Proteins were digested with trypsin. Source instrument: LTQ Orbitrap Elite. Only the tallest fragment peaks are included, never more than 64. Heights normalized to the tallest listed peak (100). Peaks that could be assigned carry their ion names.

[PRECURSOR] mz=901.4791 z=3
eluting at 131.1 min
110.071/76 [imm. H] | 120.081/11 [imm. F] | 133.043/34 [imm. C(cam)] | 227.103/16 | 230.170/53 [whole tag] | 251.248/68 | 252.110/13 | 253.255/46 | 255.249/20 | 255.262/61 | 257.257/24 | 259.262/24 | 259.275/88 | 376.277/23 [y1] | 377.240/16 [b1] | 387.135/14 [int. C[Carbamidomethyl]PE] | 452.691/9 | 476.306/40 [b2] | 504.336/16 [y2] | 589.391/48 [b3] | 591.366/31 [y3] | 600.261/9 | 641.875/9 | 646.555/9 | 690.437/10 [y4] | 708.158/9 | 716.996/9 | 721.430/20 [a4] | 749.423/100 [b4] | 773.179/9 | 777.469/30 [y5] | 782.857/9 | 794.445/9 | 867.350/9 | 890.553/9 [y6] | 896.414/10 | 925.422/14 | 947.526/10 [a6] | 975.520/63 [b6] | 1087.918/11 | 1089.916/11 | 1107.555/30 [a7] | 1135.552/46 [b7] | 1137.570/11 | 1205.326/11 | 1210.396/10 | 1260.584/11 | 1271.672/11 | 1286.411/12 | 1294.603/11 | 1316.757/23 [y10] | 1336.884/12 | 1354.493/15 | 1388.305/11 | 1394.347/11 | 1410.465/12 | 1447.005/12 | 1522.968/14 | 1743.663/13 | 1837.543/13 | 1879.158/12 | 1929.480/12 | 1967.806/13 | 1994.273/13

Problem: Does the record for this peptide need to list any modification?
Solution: Yes - a TMT 6/10/11-plex tag on the N-terminus, carbamidomethylation on C4, carbamidomethylation on C7 and a TMT 6/10/11-plex tag on K19.

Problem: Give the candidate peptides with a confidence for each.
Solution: {"[TMT6plex]-FVLC[Carbamidomethyl]PEC[Carbamidomethyl]HNPETVLSVSQK[TMT6plex]": "confident"}